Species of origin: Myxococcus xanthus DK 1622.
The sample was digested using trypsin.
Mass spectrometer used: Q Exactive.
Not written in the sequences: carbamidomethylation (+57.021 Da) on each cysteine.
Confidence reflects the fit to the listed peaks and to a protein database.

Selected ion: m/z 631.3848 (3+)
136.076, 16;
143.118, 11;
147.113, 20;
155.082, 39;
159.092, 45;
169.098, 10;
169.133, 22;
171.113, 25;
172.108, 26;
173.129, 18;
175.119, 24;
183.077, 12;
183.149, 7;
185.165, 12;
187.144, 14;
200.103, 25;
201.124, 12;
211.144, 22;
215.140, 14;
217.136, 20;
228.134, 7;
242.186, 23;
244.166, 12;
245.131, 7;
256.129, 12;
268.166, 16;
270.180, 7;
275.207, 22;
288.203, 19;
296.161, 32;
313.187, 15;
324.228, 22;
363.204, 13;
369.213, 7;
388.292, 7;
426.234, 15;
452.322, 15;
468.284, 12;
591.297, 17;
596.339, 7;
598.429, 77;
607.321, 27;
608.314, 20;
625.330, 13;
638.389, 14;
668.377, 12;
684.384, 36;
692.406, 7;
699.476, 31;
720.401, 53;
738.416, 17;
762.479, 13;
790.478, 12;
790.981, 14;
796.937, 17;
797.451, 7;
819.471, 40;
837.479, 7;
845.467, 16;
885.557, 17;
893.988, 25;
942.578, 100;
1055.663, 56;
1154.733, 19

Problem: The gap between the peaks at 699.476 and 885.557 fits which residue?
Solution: With a residue mass of 186.079, tryptophan (W) matches the gap of 186.081.

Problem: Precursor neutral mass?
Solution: A neutral mass of 1891.133 Da follows from (m/z − 1.00728) × 3.

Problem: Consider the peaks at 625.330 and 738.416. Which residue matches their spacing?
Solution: The spacing of 113.086 matches leucine or isoleucine (L/I), whose residue mass is 113.084.

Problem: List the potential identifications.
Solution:
- QALGPTGLVLGWTPLLKK	0.99

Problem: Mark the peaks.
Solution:
| m/z | ion |
|---|---|
| 147.11 | y1 |
| 275.21 | y2 |
| 388.29 | y3 |
| 598.43 | y5 |
| 699.48 | y6 |
| 885.56 | y7 |
| 942.58 | y8 |
| 1055.66 | y9 |
| 1154.73 | y10 |
| 790.48 | y15++ |
| 200.10 | b2 |
| 313.19 | b3 |
| 625.33 | b7 |
| 738.42 | b8 |
| 837.48 | b9 |
| 183.08 | b2-NH3 |
| 296.16 | b3-NH3 |
| 607.32 | b7-H2O |
| 720.40 | b8-H2O |
| 819.47 | b9-H2O |
| 172.11 | a2 |
| 143.12 | internal LG-CO |
| 155.08 | internal GP |
| 171.11 | internal LG |
| 183.15 | internal PL-CO |
| 211.14 | internal PL |
| 242.19 | internal LK |
| 256.13 | internal GPT |
| 268.17 | internal LGP |
| 270.18 | internal GLV |
| 324.23 | internal PLL |
| 369.21 | internal LGPT |
| 452.32 | internal PLLK |
| 468.28 | internal PTGLV |
| 159.09 | W immonium |
| 790.98 | y15++ isotope |

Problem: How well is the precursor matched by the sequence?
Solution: Expected m/z 631.3838; deviation +1.6 ppm.

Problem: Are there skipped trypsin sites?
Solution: Yes: after K17 (1 in all).